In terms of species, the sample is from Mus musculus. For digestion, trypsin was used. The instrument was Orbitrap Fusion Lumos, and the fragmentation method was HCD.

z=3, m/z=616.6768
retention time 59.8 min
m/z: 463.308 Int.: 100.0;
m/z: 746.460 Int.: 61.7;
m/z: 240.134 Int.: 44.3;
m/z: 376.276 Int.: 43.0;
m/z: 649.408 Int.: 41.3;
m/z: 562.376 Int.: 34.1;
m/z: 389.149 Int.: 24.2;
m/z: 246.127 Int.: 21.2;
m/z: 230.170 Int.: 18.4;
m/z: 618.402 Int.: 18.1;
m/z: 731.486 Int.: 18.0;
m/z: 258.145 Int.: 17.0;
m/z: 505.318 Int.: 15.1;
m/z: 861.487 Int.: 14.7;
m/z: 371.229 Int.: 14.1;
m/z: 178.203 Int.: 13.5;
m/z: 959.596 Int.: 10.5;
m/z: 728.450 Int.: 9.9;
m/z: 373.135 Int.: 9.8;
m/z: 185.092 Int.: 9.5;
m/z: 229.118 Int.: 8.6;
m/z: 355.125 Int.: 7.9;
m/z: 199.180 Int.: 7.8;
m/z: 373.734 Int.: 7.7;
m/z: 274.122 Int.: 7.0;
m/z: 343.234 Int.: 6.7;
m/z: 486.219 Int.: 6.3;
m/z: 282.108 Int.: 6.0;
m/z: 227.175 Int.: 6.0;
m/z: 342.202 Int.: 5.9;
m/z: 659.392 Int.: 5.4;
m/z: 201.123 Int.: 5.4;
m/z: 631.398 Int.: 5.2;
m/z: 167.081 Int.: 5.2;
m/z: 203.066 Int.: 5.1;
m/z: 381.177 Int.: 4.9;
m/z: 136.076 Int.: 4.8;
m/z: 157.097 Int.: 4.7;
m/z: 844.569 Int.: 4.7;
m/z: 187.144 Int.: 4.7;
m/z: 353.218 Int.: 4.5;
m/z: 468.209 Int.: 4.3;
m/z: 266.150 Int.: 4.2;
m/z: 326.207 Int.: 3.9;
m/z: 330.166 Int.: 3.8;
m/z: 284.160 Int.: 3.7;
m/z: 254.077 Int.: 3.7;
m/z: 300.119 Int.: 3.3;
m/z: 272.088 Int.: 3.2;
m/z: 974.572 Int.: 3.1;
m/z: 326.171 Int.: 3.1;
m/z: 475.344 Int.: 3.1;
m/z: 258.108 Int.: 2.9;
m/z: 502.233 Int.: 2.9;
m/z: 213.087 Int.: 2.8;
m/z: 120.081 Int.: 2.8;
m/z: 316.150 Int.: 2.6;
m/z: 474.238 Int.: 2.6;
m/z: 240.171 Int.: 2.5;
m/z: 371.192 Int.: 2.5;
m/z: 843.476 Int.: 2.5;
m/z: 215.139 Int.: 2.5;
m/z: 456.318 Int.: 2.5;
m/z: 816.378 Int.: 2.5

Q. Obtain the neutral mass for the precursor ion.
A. Multiplying (m/z − 1.00728) by 3 gives a neutral mass of 1847.009 Da.

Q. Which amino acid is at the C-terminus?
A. Lysine, written K.

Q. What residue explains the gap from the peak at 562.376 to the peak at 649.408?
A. The gap equals 87.032 and corresponds to serine (S), which has a residue mass of 87.032.

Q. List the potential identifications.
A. {"GSLLIDSSTIDPSVSK[+229.1629]": "99%"}

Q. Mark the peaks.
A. {"376.28": "y1 +K[+229.1629]", "463.31": "y2 +S", "562.38": "y3 +V", "649.41": "y4 +S", "746.46": "y5 +P", "373.73": "y5++", "861.49": "y6 +D", "974.57": "y7 +I", "258.15": "b3 +GSL", "371.23": "b4 +L", "631.40": "y4-H2O", "728.45": "y5-H2O", "843.48": "y6-H2O", "240.13": "b3-H2O", "353.22": "b4-H2O", "343.23": "a4", "157.10": "internal-PS-CO", "167.08": "internal-PS-H2O", "185.09": "internal-PS", "187.14": "internal-TI-CO", "199.18": "internal-LL-CO", "201.12": "internal-SL", "203.07": "internal-DS", "213.09": "internal-DP", "215.14": "internal-TI", "227.18": "internal-LL", "229.12": "internal-ID", "266.15": "internal-PSV-H2O", "282.11": "internal-DPS-H2O", "284.16": "internal-PSV", "300.12": "internal-DPS", "316.15": "internal-IDS", "326.17": "internal-IDP", "330.17": "internal-TID", "342.20": "internal-LID", "371.19": "internal-PSVS", "230.17": "cleaved tag"}

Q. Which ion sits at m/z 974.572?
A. m/z 974.572 is due to y7, that is, the last 7 residues (IDPSVSK), charge 1+.

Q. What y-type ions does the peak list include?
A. y1, y2, y3, y4, y5, y6 and y7.

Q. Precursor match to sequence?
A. From the calculated m/z, 616.6770, an error of -0.3 ppm follows.

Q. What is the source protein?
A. 3-hydroxyisobutyrate dehydrogenase, mitochondrial (Hibadh, Q99L13), residues 125 to 140.